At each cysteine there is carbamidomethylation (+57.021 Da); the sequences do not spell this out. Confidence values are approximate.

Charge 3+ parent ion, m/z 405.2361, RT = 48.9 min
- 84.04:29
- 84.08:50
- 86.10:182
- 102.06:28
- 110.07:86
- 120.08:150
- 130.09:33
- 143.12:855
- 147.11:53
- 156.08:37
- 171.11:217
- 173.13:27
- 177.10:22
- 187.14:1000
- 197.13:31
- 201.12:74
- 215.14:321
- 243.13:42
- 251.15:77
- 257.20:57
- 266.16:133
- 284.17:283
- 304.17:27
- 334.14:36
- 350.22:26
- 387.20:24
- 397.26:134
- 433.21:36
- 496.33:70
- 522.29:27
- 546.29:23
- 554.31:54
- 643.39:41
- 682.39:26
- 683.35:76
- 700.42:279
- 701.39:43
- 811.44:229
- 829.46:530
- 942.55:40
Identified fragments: y1 147.11, y2 284.17, y3 397.26, y4 496.33, y5 643.39, y6 700.42, y7 829.46, y8 942.55, y9++ 522.29, b2 171.11, y1-NH3 130.09, y2-H2O 266.16, y7-H2O 811.44, a2 143.12, internal VT-CO 173.13, internal TL-CO 187.14, internal TL-H2O 197.13, internal VT 201.12, internal TL 215.14, internal LE 243.13, internal IH 251.15, internal GFV 304.17, internal EGF 334.14, internal VIH 350.22, internal EGFV 433.21, E-H2O immonium 84.04, K-NH3 immonium 84.08, L/I immonium 86.10, E immonium 102.06, H immonium 110.07, F immonium 120.08
Candidate: AVTLEGFVIHK
Confidence: 0.99
Alternative assignments: none in contention
Mods: none | Theoretical neutral mass: 1212.6867 Da | Intensity explained: 93% | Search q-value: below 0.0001 | Source protein: Structural maintenance of chromosomes protein (SMACR_04013, A0A8S8ZMK8) | Position in protein: 670-680 | Measured neutral mass: 1212.686 Da

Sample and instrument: The specimen is from Sordaria macrospora. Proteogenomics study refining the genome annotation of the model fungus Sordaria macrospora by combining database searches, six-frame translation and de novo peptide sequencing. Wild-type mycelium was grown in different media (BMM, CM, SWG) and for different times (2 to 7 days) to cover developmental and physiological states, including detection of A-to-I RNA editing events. Conditions of this sample: strain: R19027 (wild type); genotype: wild type; genome: PRJNA391581; material: mycelium; time: 7 days; medium: BMM liquid medium; method: trypsin digestion, pH 8. Enzyme: trypsin.